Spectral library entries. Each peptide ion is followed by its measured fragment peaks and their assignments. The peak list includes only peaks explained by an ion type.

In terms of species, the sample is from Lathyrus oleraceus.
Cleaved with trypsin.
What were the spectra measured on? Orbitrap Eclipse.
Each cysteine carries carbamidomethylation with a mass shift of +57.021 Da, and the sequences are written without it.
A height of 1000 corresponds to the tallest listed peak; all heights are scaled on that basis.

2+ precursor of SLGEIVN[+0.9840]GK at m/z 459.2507
84.044/39 <imm(E-H2O)>
84.081/88 <imm(K-NH3)>
86.096/239 <imm(L/I)>
102.055/23 <imm(E)>
129.102/123 <y1-H2O>
130.086/34 <y1-NH3>
143.118/11 <int LG-CO>
147.113/54 <y1>
159.076/24 <int GE-CO>
171.112/12 <int LG>
173.128/1000 <a2>
186.124/22 <y2-H2O>
187.071/28 <int GE>
187.107/11 <y2-NH3>
201.123/105 <b2>
204.134/168 <y2>
240.134/14 <b3-H2O>
258.145/32 <b3>
300.155/94 <int LGE>
301.151/32 <y3-H2O>
302.135/16 <y3-NH3>
319.161/300 <y3>
359.191/11 <y7++>
369.177/14 <b4-H2O>
387.187/16 <b4>
399.224/18 <int GEIV>
400.220/35 <y4-H2O>
418.230/139 <y4>
531.313/89 <y5>
660.354/41 <y6>
699.366/43 <y7-H2O>
717.377/400 <y7>
Confidence: very high